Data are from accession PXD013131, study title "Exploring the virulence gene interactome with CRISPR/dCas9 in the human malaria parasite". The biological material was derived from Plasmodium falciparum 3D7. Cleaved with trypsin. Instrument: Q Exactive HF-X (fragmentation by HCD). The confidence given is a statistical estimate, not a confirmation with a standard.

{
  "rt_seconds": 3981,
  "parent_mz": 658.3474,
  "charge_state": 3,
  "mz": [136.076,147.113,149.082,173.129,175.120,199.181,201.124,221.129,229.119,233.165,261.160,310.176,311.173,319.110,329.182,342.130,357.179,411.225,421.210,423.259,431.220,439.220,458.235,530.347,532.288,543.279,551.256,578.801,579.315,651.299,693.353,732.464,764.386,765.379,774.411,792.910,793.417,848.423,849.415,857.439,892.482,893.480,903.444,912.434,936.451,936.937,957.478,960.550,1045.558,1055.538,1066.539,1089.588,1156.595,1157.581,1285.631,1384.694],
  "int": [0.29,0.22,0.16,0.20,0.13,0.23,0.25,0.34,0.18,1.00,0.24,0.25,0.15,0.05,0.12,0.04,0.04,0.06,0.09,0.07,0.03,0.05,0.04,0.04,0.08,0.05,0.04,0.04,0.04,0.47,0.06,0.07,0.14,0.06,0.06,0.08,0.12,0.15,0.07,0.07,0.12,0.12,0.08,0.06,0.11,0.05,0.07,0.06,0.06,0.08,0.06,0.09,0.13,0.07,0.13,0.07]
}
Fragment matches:
147.113 y1
310.176 y2
439.220 y3
651.299 y5
764.386 y6
892.482 y7
1055.538 y8
1156.595 y9
578.801 y9^2
1285.631 y10
1384.694 y11
792.910 y13^2
261.160 b2
421.210 y3-H2O
848.423 y14-NH3^2
458.235 b4-H2O
233.165 a2
173.129 int. SI-CO
201.124 int. SI
229.119 int. VE
311.173 int. IQS-H2O
329.182 int. IQS
342.130 int. PDE
136.076 Y immonium
793.417 y13^2 isotope
893.480 y7 isotope
Sequence: FIQSIVETYKIPDEYK, probability 0.99
Modifications: none | Calculated mass: 1972.0193 Da | Explained intensity: 66% | Bond coverage: 12 of 15 | Protein match: Plasmodium RESA N-terminal domain-containing protein (PF3D7_0936800, Q8I2F2) | Taxon: Plasmodium falciparum | Measured neutral mass: 1972.020 Da | Order taken from the database: F1-I2, S4-I5, P12-D13